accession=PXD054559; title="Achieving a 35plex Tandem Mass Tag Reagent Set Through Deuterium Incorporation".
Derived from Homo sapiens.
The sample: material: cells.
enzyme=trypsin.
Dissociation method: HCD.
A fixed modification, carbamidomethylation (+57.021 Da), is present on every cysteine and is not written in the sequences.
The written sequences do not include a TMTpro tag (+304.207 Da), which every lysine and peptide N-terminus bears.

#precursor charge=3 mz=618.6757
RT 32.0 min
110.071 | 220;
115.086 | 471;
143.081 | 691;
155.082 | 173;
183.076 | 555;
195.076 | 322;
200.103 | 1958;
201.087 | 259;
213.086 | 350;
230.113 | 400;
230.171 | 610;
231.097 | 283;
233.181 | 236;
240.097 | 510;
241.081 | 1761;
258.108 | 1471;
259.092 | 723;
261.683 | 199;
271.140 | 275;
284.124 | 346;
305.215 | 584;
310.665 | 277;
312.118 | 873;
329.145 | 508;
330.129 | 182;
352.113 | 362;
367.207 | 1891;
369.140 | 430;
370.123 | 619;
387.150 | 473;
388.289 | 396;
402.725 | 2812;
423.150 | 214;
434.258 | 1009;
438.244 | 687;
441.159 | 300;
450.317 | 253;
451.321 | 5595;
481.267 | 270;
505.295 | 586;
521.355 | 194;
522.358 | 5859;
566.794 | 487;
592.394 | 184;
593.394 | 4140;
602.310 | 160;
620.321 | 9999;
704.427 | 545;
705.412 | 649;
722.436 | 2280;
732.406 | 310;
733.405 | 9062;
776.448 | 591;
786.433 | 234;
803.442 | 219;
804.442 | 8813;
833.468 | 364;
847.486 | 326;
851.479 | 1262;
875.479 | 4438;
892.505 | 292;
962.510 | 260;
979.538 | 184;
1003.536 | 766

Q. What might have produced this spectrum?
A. EADLAAQEEAAK 99%

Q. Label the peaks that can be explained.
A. internal AA-CO at 115.086, internal AA at 143.081, internal EA-H2O at 183.076, internal AQ at 200.103, internal EA at 201.087, internal QE-CO at 230.113, internal EE-CO at 231.097, internal QE-H2O at 240.097, internal EE-H2O at 241.081, internal QE at 258.108, internal EE at 259.092, y2²⁺ at 261.683, internal AAQ at 271.140, tag ion at 305.215, internal EEA-H2O at 312.118, internal AQE at 329.145, internal EEA at 330.129, internal QEE-H2O at 369.140, internal QEE at 387.150, b1 at 434.258, y1 at 451.321, y6-H2O²⁺ at 481.267, b2 at 505.295, y2 at 522.358, y3 at 593.394, b3-H2O at 602.310, b3 at 620.321, y4-H2O at 704.427, y4-NH3 at 705.412, y4 at 722.436, b4 at 733.405, a5 at 776.448, b5-H2O at 786.433, b5 at 804.442, y5-H2O at 833.468, a6 at 847.486, y5 at 851.479, b6 at 875.479, y6-NH3 at 962.510, y6 at 979.538, b7 at 1003.536

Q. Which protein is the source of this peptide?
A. Large ribosomal subunit protein uL11m (MRPL11, Q9Y3B7), residues 180 to 191.